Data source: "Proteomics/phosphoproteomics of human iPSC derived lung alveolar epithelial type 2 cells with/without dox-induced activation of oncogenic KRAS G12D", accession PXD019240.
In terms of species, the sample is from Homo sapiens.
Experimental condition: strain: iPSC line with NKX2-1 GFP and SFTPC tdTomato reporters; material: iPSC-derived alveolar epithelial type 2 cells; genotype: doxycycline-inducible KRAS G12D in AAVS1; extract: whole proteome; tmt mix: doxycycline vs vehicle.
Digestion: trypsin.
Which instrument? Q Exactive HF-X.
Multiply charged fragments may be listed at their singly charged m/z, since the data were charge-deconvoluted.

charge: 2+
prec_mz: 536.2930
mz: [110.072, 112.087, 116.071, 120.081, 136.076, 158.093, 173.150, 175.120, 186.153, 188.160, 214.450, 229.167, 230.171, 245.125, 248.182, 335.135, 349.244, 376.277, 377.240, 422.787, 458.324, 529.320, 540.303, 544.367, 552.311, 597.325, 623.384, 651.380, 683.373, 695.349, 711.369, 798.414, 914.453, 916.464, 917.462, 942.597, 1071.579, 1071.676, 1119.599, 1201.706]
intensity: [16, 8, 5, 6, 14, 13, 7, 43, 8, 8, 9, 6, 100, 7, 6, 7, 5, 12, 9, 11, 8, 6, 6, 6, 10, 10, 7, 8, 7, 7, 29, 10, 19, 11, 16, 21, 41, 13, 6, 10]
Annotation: 175.120 is y1 +R | 695.349 is y6 | 377.240 is b1 +[TMT6plex]-F | 540.303 is b2 +Y | 597.325 is b3 +G | 711.369 is b4 +N | 158.093 is y1-NH3 | 245.125 is y2-NH3 | 349.244 is a1 | 683.373 is a4 | 1071.579 is precursor | 335.135 is internal YGN | 112.087 is Imm-R-NH3 | 120.081 is Imm-F | 136.076 is Imm-Y | 230.171 is intact tag
Likeliest peptide: [TMT6plex]-FYGNVSR
Assignment confidence: 0.95
Matched intensity: 57%
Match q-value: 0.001
Taxon: Homo sapiens